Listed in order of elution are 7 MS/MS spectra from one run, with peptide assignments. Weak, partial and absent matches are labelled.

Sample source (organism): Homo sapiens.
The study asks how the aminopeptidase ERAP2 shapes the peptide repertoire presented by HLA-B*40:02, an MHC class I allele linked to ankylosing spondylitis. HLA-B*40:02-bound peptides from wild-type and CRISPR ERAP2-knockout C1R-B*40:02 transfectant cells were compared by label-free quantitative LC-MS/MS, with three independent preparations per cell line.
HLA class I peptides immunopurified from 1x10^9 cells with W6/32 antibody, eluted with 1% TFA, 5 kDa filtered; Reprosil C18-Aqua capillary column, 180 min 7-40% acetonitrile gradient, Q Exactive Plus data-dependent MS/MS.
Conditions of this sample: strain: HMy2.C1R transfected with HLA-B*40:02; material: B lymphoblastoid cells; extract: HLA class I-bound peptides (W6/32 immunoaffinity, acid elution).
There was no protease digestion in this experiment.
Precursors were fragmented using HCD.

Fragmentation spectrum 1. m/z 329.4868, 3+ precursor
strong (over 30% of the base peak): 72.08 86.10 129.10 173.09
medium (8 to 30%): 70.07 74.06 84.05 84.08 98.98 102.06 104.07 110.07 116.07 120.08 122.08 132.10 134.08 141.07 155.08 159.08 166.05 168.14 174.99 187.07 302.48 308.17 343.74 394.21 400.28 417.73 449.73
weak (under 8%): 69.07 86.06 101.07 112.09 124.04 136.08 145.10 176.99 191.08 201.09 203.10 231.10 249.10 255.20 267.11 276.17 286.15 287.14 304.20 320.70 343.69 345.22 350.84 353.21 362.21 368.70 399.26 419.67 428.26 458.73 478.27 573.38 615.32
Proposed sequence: GEHNGM[+15.9949]RGL (prob. 0.80)
Peak assignments:
  132.10 y1
  345.22 y3
  187.07 b2
  428.26 y4-CH4SO
  419.67 b8-NH3++
  159.08 a2
  84.05 imm(E-H2O)
  86.10 imm(L/I)
  102.06 imm(E)
  110.07 imm(H)
  112.09 imm(R-NH3)

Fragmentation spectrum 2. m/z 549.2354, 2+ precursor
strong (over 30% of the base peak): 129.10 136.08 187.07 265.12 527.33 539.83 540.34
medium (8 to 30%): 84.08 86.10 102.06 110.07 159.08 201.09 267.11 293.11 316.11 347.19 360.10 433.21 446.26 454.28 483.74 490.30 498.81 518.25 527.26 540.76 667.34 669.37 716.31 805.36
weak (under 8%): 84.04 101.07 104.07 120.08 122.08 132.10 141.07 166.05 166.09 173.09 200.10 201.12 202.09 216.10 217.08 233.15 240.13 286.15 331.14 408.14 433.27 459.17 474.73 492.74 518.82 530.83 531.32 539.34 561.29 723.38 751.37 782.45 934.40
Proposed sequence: YEDEDVKEA (prob. 0.99)
Peak assignments:
  347.19 y3
  446.26 y4
  561.29 y5
  805.36 y7
  934.40 y8
  293.11 b2
  408.14 b3
  201.09 y2-H2O
  265.12 a2
  360.10 internal DED
  459.17 internal DEDV
  84.04 imm(E-H2O)
  84.08 imm(K-NH3)
  102.06 imm(E)
  136.08 imm(Y)

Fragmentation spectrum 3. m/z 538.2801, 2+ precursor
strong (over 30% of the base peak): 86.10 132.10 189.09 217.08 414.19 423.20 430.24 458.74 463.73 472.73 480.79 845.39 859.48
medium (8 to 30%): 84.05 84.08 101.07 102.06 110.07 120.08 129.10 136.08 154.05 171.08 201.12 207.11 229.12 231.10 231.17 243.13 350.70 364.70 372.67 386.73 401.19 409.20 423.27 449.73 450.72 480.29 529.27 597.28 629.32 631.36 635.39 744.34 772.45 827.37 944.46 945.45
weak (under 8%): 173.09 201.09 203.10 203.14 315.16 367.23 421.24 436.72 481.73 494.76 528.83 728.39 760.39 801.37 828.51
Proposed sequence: SESHRFTVL (prob. 0.99)
Peak assignments:
  132.10 y1
  231.17 y2
  635.39 y5
  772.45 y6
  386.73 y6++
  859.48 y7
  430.24 y7++
  494.76 y8++
  217.08 b2
  597.28 b5
  744.34 b6
  372.67 b6++
  845.39 b7
  423.20 b7++
  944.46 b8
  472.73 b8++
  421.24 y7-H2O++
  414.19 b7-H2O++
  463.73 b8-H2O++
  189.09 a2
  529.27 precursor-H2O++
  201.12 internal TV
  84.05 imm(E-H2O)
  86.10 imm(L/I)
  102.06 imm(E)
  110.07 imm(H)
  120.08 imm(F)

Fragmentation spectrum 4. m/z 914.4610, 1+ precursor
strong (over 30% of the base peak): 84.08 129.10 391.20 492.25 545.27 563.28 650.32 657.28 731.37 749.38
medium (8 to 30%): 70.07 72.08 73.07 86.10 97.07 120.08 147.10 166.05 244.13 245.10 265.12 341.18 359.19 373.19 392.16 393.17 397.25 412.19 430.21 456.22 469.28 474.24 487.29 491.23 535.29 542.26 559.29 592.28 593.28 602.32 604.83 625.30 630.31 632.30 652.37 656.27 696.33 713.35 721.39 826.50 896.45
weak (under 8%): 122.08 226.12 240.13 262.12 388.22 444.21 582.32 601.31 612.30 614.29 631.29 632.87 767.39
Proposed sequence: FDKTASVF (prob. 0.99)
Peak assignments:
  652.37 y6
  767.39 y7
  391.20 b3
  492.25 b4
  563.28 b5
  650.32 b6
  749.38 b7
  474.24 b4-H2O
  545.27 b5-H2O
  632.30 b6-H2O
  731.37 b7-H2O
  535.29 a5
  721.39 a7
  896.45 precursor-H2O
  244.13 internal DK
  359.19 internal TASV
  72.08 imm(V)
  84.08 imm(K-NH3)
  120.08 imm(F)

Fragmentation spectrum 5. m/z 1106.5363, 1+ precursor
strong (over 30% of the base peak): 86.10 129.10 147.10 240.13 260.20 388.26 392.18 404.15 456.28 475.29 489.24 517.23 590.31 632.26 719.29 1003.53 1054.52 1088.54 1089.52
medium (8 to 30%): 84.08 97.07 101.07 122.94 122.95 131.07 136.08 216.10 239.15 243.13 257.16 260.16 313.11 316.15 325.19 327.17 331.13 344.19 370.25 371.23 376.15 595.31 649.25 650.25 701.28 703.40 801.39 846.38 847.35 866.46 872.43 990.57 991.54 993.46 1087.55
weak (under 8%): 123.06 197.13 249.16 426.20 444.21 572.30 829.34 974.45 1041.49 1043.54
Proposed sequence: [-17.0265]-QEYIDSQKL (prob. 0.99)
Peak assignments:
  260.20 y2
  388.26 y3
  475.29 y4
  590.31 y5
  703.40 y6
  866.46 y7
  404.15 b3
  517.23 b4
  632.26 b5
  719.29 b6
  847.35 b7
  370.25 y3-H2O
  572.30 y5-H2O
  701.28 b6-H2O
  829.34 b7-H2O
  376.15 a3
  489.24 a4
  1088.54 precursor-H2O
  216.10 internal SQ
  257.16 internal QK
  313.11 internal DSQ-H2O
  316.15 internal IDS
  331.13 internal DSQ
  344.19 internal SQK
  392.18 internal YID
  444.21 internal IDSQ
  84.08 imm(K-NH3)
  86.10 imm(L/I)
  101.07 imm(Q)
  136.08 imm(Y)

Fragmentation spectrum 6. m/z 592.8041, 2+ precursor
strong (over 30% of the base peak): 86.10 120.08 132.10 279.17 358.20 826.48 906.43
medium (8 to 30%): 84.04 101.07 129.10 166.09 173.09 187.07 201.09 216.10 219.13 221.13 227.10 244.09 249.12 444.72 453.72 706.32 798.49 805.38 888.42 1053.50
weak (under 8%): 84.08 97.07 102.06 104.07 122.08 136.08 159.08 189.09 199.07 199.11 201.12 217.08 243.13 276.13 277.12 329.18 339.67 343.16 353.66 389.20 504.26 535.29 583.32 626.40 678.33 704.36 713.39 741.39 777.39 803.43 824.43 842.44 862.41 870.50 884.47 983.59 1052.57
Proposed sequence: SESRM[+15.9949]VVTFL (prob. 0.99)
Peak assignments:
  132.10 y1
  279.17 y2
  217.08 b2
  706.32 b6
  353.66 b6++
  805.38 b7
  906.43 b8
  453.72 b8++
  1053.50 b9
  199.07 b2-H2O
  741.39 b7-CH4SO
  842.44 b8-CH4SO
  888.42 b8-H2O
  444.72 b8-H2O++
  189.09 a2
  678.33 a6
  777.39 a7
  201.12 internal VT
  221.13 internal TF-CO
  249.12 internal TF
  84.04 imm(E-H2O)
  86.10 imm(L/I)
  102.06 imm(E)
  120.08 imm(F)

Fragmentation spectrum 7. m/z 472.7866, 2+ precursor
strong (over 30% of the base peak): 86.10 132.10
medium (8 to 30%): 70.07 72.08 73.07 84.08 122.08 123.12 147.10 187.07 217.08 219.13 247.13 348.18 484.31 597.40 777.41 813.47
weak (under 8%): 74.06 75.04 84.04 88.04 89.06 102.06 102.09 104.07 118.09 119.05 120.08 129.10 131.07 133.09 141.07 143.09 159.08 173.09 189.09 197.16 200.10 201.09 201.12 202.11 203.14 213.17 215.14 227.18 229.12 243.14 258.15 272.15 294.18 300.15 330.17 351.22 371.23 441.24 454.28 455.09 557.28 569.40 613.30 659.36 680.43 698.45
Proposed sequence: KELLITDL (prob. 0.90); IEKILTDL (prob. 0.05)
Different peptides fit this precursor.
Peak assignments under the best match:
  132.10 y1
  247.13 y2
  348.18 y3
  258.15 b2
  371.23 b3
  484.31 b4
  597.40 b5
  698.45 b6
  813.47 b7
  229.12 y2-H2O
  330.17 y3-H2O
  680.43 b6-H2O
  569.40 a5
  189.09 internal TD-CO
  215.14 internal IT
  217.08 internal TD
  227.18 internal LL
  243.14 internal EL
  74.06 imm(T)
  84.04 imm(E-H2O)
  84.08 imm(K-NH3)
  86.10 imm(L/I)
  88.04 imm(D)
  102.06 imm(E)